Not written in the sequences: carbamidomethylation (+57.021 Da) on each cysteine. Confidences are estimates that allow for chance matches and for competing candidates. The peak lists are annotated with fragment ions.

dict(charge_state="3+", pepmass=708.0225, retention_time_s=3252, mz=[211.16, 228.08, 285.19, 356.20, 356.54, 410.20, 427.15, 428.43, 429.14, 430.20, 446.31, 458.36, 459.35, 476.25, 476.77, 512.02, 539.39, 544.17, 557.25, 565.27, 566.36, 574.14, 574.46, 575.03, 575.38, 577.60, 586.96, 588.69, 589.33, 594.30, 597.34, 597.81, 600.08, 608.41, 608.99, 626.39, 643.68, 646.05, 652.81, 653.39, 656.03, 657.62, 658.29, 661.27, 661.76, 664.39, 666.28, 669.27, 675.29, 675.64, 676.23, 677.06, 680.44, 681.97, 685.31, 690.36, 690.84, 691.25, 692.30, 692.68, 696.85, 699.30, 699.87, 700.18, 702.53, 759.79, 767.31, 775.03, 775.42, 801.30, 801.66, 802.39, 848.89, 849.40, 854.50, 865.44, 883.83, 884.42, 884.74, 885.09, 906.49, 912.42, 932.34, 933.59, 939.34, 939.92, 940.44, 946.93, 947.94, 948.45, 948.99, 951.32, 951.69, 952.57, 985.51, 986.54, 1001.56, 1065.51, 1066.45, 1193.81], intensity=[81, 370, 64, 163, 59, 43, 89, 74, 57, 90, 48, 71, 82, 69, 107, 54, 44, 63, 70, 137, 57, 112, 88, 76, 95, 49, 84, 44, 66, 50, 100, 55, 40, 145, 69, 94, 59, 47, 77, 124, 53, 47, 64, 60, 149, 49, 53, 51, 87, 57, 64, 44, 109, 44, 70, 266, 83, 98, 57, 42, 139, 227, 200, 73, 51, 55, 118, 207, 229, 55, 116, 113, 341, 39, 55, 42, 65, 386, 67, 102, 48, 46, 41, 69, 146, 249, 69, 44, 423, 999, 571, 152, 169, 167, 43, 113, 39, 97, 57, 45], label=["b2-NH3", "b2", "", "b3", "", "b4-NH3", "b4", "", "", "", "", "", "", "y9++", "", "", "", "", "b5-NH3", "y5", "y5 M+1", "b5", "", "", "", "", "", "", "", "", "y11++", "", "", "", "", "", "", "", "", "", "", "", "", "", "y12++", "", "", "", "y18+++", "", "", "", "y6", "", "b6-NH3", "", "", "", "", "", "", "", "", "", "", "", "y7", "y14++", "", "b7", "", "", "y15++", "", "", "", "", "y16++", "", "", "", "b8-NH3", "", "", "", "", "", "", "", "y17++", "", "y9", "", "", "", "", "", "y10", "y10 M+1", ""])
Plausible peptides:
1) VQQAFQVQQNPSSDPAHIK	0.99
Precursor mass error: -6.9 ppm; From protein: Importin N-terminal domain-containing protein (AB1Y20_004729, A0AB34IZ60); Protein positions: 4-22; Stretches of unproven order: Q6-V7, P11-S12, P15-K19

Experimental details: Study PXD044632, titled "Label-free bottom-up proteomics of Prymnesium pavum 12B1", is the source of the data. Sample species: Prymnesium parvum. Sample conditions: strain: 12B1; material: lyophilized cell pellet; extract: tryptic peptides (urea/SDS lysate). Cleavage enzyme: trypsin. Acquisition details: instrument Orbitrap Fusion, fragmentation CID. MS2 resolution: low (0.5 m/z tolerance).